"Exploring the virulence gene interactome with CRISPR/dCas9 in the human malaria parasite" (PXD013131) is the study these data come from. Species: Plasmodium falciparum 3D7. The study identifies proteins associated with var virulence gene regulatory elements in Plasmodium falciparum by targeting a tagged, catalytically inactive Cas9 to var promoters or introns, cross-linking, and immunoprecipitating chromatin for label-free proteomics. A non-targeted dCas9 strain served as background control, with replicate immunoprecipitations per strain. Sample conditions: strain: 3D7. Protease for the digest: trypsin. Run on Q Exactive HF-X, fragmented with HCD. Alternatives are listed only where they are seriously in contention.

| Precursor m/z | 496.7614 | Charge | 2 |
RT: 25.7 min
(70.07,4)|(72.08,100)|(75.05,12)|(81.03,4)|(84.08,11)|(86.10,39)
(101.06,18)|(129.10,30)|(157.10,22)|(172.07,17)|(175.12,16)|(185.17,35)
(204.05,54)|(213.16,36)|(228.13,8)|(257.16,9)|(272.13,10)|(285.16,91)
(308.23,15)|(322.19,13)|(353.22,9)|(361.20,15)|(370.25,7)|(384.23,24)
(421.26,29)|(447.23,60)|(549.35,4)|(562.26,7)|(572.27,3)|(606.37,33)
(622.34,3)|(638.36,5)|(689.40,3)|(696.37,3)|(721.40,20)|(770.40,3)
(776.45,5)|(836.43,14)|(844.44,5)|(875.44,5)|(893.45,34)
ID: VGDDGKVFR
Match confidence: 99%
Theoretical neutral mass: 991.5087 Da | Error: -0.4 ppm | Share of listed intensity explained: 50% | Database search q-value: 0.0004 | Protein: Ribosomal protein S27a, putative (PF3D7_1402500, Q8IM64) | Location: 108-116 | Residues the ladder does not order: none
Annotated peaks:
(70.07,4) <?>|(72.08,100) <imm V>|(75.05,12) <?>|(81.03,4) <?>|(84.08,11) <imm K-17>|(86.10,39) <?>
(101.06,18) <?>|(129.10,30) <a2>|(157.10,22) <b2>|(172.07,17) <?>|(175.12,16) <y1>|(185.17,35) <?>
(204.05,54) <?>|(213.16,36) <?>|(228.13,8) <?>|(257.16,9) <?>|(272.13,10) <b3>|(285.16,91) <?>
(308.23,15) <?>|(322.19,13) <y2>|(353.22,9) <?>|(361.20,15) <y6^2+>|(370.25,7) <?>|(384.23,24) <?>
(421.26,29) <y3>|(447.23,60) <y8^2+>|(549.35,4) <y4>|(562.26,7) <?>|(572.27,3) <b6>|(606.37,33) <y5>
(622.34,3) <?>|(638.36,5) <?>|(689.40,3) <?>|(696.37,3) <?>|(721.40,20) <y6>|(770.40,3) <?>
(776.45,5) <?>|(836.43,14) <y7>|(844.44,5) <?>|(875.44,5) <y8-18>|(893.45,34) <y8>